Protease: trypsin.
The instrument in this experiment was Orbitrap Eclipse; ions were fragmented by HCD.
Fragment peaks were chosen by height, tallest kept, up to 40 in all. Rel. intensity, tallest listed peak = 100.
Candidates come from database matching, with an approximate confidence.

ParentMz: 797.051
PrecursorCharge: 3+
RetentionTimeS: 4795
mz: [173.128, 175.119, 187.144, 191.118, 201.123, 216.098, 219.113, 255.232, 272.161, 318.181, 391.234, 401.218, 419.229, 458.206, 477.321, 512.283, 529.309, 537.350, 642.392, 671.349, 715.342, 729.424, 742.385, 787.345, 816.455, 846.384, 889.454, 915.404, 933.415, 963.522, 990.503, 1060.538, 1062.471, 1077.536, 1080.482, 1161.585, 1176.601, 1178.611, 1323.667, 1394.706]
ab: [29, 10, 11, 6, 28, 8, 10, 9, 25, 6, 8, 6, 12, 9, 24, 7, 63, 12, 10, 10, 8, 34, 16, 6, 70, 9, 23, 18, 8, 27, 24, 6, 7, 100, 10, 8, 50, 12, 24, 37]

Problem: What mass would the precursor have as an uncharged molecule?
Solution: Using (m/z − 1.00728) × 3, the mass is 2388.131 Da.

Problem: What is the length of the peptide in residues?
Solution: Its length is 22 residues.

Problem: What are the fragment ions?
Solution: {"y1": 175.119, "y5": 529.309, "y6": 642.392, "y7": 729.424, "y8": 816.455, "y9": 963.522, "y11": 1178.611, "b7": 715.342, "b8": 846.384, "b9": 933.415, "b10": 1080.482, "y5-NH3": 512.283, "y10-NH3": 1060.538, "y11-NH3": 1161.585, "b9-H2O": 915.404, "b10-H2O": 1062.471, "a3": 272.161, "TN internal": 216.098}

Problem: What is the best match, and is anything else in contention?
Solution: TPTVNAMMSFMTNFSSLPSGLR (confident)
Probable second peptide in the scan: TVAFVSTFATFFTR, charge 2, m/z 797.92; its peaks: b2 201.123, b4 419.229, y5 671.349, y6 742.385, y7 889.454, y8 990.503, y9 1077.536, y10 1176.601, y11 1323.667, y12 1394.706